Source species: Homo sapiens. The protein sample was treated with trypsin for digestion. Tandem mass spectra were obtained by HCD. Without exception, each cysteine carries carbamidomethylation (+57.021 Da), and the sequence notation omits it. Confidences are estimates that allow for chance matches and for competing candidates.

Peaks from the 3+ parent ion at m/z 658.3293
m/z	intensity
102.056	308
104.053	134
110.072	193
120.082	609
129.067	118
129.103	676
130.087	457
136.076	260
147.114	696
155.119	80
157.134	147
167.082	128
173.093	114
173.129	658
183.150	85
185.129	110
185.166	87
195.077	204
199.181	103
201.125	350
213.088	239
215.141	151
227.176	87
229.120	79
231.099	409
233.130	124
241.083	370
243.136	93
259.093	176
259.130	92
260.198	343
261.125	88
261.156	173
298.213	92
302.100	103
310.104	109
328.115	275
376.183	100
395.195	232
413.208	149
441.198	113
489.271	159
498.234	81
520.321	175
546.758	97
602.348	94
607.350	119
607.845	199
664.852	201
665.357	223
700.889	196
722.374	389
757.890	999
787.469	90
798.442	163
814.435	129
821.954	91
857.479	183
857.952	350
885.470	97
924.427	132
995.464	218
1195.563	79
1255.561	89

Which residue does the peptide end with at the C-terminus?
The residue is lysine (K).

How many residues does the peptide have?
16 residues long.

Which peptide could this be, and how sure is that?
EESLADDLFRYNPYLK (99%)

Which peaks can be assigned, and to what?
y_12(2+) at 757.89, y_1 at 147.11, y_1-H2O at 129.10, int SL-CO at 173.13, immonium F at 120.08, y_1-NH3 at 130.09, a_2 at 231.10, y_11(2+) at 722.37, b_2-H2O at 241.08, int SL at 201.13, y_14(2+) at 857.95, y_2 at 260.20, a_1 at 102.06, b_3-H2O at 328.12, immonium Y at 136.08, y_10(2+) M+1 at 665.36, y_10(2+) at 664.85, b_2 at 259.09, y_4 at 520.32, int LA-CO at 157.13, y_13(2+) at 814.44, int PY-CO at 233.13, y_9(2+) at 607.35, b_4-H2O at 441.20, int LA at 185.13, int ADD at 302.10, int PY at 261.13, int DL at 229.12

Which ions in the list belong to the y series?
y1, y2, y4, y9, y10, y11, y12, y13 and y14.

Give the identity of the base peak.
At m/z 757.890: y_12(2+), corresponding to the last 12 residues (ADDLFRYNPYLK), charge 2+.

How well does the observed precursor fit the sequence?
Error in ppm: +4.2 (calculated m/z 658.3265).